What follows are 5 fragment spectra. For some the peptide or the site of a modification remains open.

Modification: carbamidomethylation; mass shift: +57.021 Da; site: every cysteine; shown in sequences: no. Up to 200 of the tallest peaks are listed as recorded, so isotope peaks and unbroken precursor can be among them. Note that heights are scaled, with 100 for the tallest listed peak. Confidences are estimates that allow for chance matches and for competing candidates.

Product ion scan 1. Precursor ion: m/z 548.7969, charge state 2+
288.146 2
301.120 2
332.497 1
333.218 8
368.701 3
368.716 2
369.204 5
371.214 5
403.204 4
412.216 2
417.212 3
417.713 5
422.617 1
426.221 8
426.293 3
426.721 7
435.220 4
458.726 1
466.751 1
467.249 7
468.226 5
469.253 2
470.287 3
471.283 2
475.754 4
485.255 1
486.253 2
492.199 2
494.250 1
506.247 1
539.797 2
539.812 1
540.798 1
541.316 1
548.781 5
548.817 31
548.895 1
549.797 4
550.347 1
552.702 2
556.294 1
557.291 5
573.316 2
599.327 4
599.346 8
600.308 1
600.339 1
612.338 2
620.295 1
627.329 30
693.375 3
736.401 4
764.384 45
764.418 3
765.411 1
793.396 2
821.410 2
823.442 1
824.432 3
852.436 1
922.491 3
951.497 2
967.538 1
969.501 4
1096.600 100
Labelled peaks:
mz,ion
333.22,y3
470.29,y4
541.32,y5
371.21,b3
485.26,b4
556.29,b5
627.33,b6
764.38,b7
426.22,b8++
475.75,b9++
412.22,y8-H2O++
467.25,b4-H2O
468.23,b4-NH3
417.21,b8-H2O++
466.75,b9-H2O++
539.80,p-H2O++
1096.60,p
301.12,int. DNA
426.72,b8++ M+1
Putative peptide: VRDNAAHSVK
Certainty: fairly confident, 90%
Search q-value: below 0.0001

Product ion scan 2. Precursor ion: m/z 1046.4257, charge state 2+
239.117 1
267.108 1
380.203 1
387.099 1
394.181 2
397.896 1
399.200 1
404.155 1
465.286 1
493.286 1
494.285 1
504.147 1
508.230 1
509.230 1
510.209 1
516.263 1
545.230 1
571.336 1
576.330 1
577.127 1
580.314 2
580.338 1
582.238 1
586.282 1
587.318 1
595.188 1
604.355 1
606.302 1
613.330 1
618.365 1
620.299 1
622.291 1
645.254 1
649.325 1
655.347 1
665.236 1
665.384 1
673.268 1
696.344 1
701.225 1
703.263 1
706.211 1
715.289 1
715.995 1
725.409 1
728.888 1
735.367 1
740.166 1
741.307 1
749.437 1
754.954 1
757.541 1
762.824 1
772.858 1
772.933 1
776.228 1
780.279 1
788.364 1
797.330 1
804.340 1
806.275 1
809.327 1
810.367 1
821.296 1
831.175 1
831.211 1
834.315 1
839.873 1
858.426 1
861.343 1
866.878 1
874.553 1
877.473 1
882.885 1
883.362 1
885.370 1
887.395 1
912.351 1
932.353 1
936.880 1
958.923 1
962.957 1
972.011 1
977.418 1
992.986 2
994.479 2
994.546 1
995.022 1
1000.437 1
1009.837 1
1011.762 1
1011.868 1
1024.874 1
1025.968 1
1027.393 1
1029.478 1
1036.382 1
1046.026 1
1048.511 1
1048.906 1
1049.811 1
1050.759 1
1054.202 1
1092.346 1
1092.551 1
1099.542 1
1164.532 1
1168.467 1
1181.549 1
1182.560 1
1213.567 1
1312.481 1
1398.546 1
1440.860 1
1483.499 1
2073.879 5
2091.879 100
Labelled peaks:
mz,ion
394.18,y3
1168.47,y9
267.11,b2
493.29,b4
580.31,b5
810.37,b7
780.28,y6-NH3
977.42,b9-H2O
239.12,a2
Putative peptide: HEILSDDNAWNCENCSK
Certainty: tentative, 60%
Alternatives: something else, tentative, 40%

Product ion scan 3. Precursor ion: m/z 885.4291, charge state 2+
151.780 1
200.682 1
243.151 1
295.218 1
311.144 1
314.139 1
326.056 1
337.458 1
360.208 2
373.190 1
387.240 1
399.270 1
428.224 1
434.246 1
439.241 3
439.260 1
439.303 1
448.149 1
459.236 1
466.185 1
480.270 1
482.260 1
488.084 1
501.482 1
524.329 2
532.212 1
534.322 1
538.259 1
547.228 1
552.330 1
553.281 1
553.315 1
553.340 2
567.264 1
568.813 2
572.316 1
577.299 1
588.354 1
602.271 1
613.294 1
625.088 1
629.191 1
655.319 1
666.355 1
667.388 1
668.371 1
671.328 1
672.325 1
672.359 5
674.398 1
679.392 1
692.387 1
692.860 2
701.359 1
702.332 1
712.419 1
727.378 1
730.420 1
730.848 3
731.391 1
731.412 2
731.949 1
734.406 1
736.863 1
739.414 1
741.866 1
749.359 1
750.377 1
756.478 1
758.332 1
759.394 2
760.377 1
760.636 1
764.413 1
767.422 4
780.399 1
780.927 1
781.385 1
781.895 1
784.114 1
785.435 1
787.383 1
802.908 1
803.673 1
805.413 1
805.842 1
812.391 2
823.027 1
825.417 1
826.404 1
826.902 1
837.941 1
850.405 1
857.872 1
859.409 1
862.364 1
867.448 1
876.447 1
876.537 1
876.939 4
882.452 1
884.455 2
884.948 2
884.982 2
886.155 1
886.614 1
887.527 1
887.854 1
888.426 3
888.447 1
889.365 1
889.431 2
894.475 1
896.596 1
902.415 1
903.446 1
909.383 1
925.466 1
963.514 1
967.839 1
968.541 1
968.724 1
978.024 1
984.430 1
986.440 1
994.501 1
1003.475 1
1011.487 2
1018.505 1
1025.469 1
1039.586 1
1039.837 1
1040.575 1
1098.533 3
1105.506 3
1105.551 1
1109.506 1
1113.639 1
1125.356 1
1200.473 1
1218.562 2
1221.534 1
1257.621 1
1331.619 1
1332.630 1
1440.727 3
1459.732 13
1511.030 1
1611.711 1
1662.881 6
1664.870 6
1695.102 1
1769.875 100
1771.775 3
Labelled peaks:
mz,ion
360.21,y3
672.36,y6
759.39,y7
888.43,y8
1003.48,y9
1218.56,y11
1331.62,y12
1459.73,y13
311.14,b2
439.24,b3
552.33,b4
666.36,b5
767.42,b6
882.45,b7
1011.49,b8
1098.53,b9
655.32,b11++
986.44,y9-NH3
802.91,y14-H2O++
534.32,b4-H2O
750.38,b6-NH3
524.33,a4
876.45,p-H2O++
876.94,p-NH3++
1769.88,p
889.43,y8 M+1
1332.63,y12 M+1
Putative peptide: FYKINTDESPNTANR
Certainty: fairly confident, 90%
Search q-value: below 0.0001

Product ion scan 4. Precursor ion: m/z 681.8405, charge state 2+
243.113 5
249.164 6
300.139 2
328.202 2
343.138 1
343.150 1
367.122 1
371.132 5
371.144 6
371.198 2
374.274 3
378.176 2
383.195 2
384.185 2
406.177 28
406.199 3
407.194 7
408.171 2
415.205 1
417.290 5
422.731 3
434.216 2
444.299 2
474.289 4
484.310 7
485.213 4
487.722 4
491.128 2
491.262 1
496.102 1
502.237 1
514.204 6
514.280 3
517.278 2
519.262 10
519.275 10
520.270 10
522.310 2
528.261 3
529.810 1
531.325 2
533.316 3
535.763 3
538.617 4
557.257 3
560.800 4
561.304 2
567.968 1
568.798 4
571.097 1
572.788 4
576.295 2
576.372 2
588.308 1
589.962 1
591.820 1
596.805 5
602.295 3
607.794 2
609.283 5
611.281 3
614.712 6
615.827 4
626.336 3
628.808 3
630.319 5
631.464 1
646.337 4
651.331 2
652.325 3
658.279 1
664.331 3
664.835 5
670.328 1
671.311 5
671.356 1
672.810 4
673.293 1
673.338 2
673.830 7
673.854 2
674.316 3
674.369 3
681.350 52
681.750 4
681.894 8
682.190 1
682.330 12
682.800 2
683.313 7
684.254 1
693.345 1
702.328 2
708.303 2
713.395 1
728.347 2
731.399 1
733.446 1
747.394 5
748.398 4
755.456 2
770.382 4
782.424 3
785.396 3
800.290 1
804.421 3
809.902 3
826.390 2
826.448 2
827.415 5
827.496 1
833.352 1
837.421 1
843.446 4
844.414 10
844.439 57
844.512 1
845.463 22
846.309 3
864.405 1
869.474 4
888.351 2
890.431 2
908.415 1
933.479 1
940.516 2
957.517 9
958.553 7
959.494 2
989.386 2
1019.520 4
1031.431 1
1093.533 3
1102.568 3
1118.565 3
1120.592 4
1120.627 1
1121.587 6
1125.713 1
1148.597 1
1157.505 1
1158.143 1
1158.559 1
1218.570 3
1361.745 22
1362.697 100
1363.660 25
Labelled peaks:
mz,ion
646.34,y5
747.39,y6
844.44,y7
422.73,y7++
957.52,y8
1120.59,y9
560.80,y9++
243.11,b2
406.18,b3
519.26,b4
514.28,y4-NH3
827.42,y7-NH3
1102.57,y9-H2O
615.83,y10-H2O++
502.24,b4-NH3
378.18,a3
673.34,p-NH3++
1362.70,p
670.33,int. PTDNNK
561.30,y9++ M+1
748.40,y6 M+1
Putative peptide: NQYLPTDNNKR
Certainty: fairly confident, 90%
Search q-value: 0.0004

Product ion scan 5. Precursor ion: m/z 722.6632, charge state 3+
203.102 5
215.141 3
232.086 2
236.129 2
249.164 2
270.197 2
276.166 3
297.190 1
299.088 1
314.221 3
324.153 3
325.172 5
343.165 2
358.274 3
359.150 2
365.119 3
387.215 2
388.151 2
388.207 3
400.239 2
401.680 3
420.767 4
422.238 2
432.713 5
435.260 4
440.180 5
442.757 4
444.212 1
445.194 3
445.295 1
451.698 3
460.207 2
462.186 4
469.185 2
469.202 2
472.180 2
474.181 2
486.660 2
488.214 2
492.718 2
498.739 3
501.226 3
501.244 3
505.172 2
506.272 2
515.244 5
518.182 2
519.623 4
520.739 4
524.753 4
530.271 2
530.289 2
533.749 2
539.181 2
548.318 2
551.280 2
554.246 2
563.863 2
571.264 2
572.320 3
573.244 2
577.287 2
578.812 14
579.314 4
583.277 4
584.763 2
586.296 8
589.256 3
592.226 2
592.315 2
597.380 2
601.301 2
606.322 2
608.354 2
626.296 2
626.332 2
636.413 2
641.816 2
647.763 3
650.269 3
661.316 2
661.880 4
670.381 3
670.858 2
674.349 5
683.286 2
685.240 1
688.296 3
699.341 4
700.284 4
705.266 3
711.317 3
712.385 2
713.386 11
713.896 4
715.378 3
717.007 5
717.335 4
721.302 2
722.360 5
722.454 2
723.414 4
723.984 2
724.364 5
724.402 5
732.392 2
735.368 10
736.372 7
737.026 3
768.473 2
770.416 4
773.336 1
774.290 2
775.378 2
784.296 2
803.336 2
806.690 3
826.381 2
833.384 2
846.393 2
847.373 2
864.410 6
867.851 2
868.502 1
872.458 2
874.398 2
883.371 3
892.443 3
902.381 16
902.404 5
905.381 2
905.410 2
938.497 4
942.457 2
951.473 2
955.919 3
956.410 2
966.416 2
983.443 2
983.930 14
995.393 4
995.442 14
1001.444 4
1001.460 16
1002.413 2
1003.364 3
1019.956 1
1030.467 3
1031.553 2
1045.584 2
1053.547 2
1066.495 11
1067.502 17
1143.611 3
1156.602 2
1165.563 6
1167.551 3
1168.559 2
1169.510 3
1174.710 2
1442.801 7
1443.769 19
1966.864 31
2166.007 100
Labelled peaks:
mz,ion
606.32,y5
735.37,y6
864.41,y7
432.71,y7++
995.44,y8
1066.50,y9
533.75,y9++
1165.56,y10
583.28,y10++
826.38,y14++
1966.86,y17
983.93,y17++
515.24,b5
773.34,b7
902.38,b8
451.70,b8++
1001.44,b9
501.23,b9++
902.40,b16++
846.39,y7-H2O
847.37,y7-NH3
983.44,b9-H2O
492.72,b9-NH3++
577.29,b11-H2O++
717.01,p-NH3+++
444.21,int. KGEE
460.21,int. EDKS
717.34,p-NH3+++ M+1
736.37,y6 M+1
Putative peptide: AKGEEEEEVVAMEEDKSEK
Certainty: fairly confident, 90%
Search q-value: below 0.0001
Species: Arabidopsis thaliana

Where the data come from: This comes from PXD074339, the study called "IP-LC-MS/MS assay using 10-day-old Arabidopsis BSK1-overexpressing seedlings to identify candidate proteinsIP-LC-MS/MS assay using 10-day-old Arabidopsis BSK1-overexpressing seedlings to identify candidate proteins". Organism: Arabidopsis thaliana. Seedling proteins extracted in sucrose/Tris buffer, anti-GFP magnetic bead immunoprecipitation, DTT reduction, iodoacetamide alkylation, trypsin digestion; Easy-nLC 1200 coupled to timsTOF Pro LC-MS/MS. Experimental condition: material: seedlings; time: 10 days; extract: anti-GFP immunoprecipitation. Digestion was done with trypsin. Instrument: timsTOF Pro, CID.